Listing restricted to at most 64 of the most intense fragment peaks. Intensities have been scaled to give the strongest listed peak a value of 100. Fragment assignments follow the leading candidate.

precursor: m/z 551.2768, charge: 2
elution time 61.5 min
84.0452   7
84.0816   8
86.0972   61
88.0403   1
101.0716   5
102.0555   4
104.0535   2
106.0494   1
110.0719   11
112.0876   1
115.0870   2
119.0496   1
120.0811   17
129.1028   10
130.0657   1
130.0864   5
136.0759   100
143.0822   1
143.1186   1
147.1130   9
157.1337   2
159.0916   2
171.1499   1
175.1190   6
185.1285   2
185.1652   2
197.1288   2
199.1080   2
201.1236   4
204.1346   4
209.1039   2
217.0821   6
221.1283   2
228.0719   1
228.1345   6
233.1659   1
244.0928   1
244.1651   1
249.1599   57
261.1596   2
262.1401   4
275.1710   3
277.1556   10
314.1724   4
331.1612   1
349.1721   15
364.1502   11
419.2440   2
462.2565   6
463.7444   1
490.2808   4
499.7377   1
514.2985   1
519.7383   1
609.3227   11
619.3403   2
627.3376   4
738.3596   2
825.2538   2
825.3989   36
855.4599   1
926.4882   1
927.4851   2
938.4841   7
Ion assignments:
mz,ion
136.08,immonium Y
86.10,immonium L/I
249.16,a2+
825.40,y7+
120.08,immonium F
349.17,y3+
364.15,SEF internal
609.32,y5+
129.10,y1-H2O+
277.16,b2+
147.11,y1+
84.08,immonium K-NH3
938.48,y8+
84.05,immonium E-H2O
462.26,y4+
217.08,SE internal
130.09,y1-NH3+
262.14,y2+
102.06,immonium E
201.12,LS internal
261.16,FL internal
88.04,immonium D
233.17,FL-CO internal
331.16,y3-H2O+
Interpretation: YLSEFLSDK
Certainty: secure
Elemental formula: C51H76N10O17
Mass error: +0.1 ppm
Source protein: Ferrochelatase (hemH, A1B576)
Location: 40-48
Precursor neutral mass: 1100.539 Da
Residues whose order the peaks leave open: S3-E4

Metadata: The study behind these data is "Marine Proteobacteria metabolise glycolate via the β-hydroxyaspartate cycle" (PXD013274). The specimen is from Paracoccus denitrificans PD1222. The proteins were cleaved with trypsin. The instrument was Q Exactive.